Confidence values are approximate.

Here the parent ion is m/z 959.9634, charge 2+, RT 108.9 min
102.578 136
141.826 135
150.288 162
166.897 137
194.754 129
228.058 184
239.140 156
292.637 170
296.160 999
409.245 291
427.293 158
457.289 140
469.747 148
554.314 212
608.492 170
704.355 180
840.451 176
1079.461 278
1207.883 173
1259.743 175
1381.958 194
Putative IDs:
1) [Formyl]-LPGLLGNFPGPFEEEM[Oxidation]K, 0.35
2) another sequence or form, 0.65
Neutral mass: 1917.912 Da
Identified fragments: y9 (1079.461); b2 (239.140); b3 (296.160); b4 (409.245); b8 (840.451)

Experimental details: The sample was prepared from Homo sapiens. Sample details: strain: VCaP; material: prostate cancer cell line. Peptides were produced with trypsin as the protease. MS instrument: Q Exactive Plus | fragmentation: HCD.